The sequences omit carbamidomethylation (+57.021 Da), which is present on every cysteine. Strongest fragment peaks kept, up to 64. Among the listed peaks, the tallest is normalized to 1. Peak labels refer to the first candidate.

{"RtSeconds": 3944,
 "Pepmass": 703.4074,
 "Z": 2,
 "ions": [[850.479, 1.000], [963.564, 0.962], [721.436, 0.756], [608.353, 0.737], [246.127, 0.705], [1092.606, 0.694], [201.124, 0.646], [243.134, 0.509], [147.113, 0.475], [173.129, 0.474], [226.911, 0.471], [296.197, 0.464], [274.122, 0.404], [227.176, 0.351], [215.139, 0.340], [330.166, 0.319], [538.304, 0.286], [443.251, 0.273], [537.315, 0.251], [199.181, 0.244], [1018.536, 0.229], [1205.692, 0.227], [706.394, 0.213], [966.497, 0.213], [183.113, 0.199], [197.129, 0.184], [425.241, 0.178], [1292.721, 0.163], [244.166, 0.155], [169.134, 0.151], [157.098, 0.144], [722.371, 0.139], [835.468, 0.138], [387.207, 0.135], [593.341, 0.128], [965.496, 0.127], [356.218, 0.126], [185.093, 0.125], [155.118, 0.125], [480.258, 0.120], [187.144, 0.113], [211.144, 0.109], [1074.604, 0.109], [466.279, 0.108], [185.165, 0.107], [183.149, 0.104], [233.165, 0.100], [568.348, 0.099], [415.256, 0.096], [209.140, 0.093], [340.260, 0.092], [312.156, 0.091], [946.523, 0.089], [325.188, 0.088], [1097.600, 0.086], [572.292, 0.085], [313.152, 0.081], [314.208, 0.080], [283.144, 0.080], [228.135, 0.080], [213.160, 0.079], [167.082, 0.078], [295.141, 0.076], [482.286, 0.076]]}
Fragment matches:
y1 147.113
y3 466.279
y4 537.315
y5 608.353
y6 721.436
y7 850.479
y8 963.564
y8++ 482.286
y9 1092.606
y10 1205.692
y11 1292.721
b2 201.124
b3 314.208
b4 443.251
y9-H2O 1074.604
b2-H2O 183.113
b3-H2O 296.197
b4-H2O 425.241
a2 173.129
a4 415.256
int. LE-CO 215.139
int. LE 243.134
int. SLE-H2O 312.156
int. SLE 330.166
int. LEL 356.218
Match: LSLELEIAAYRK (99%)
Modified residues: none
Elemental formula: C64H108N16O19
Matched intensity: 59%
Cleavages seen: 10 of 11
Observed mass: 1404.800 Da
Order not fixed by the main ion series: Y10-R11

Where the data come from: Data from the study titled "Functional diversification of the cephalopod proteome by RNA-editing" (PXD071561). The origin of the sample is Doryteuthis pealeii. The enzyme used for digestion was trypsin. Measured on Orbitrap Exploris 480 (HCD).